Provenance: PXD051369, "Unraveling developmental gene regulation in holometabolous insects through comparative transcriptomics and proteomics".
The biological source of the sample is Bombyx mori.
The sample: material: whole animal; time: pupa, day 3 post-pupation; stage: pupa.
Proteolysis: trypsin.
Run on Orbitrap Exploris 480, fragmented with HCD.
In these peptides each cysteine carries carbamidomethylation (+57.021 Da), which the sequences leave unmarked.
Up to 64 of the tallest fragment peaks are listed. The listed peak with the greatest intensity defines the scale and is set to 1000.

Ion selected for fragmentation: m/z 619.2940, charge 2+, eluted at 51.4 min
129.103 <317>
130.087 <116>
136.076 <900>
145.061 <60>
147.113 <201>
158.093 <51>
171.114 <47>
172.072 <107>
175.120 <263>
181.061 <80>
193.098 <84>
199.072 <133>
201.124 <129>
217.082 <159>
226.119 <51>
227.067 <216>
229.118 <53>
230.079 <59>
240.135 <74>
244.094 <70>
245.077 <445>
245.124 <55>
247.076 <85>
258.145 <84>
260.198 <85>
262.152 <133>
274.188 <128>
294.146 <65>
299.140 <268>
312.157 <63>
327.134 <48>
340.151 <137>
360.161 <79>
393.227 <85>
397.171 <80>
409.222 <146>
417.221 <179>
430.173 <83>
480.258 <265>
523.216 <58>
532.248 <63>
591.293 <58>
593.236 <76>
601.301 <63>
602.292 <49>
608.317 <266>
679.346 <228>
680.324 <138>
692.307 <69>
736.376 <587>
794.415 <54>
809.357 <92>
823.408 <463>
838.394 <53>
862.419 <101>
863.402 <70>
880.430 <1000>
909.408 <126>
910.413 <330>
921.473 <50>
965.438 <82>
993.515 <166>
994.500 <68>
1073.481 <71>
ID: EDLGSGAQAFSR
Posterior probability: 0.99
PTMs: none; Chemical formula: C51H80N16O20; Calculated mass: 1236.5735 Da; Error: -0.0 ppm; Backbone bonds with an ion: 9 of 11; Source protein: Trimeric intracellular cation channel type B (A0A8R2R4X5); Location: 36-47; Observed mass: 1236.573 Da; Order not shown by the fragments: E1-D2, G6-A7
Interpreted peaks:
- y1, 175.120
- y2, 262.152
- y3, 409.222
- y4, 480.258
- y5, 608.317
- y7, 736.376
- y8, 823.408
- y9, 880.430
- y10, 993.515
- b2, 245.077
- y1-NH3, 158.093
- y2-NH3, 245.124
- y5-NH3, 591.293
- y9-H2O, 862.419
- y9-NH3, 863.402
- b2-H2O, 227.067
- b3-H2O, 340.151
- b4-H2O, 397.171
- a2, 217.082
- internal GS, 145.061
- internal LG, 171.114
- internal DL-CO, 201.124
- internal DL, 229.118
- internal LGS-H2O, 240.135
- internal LGS, 258.145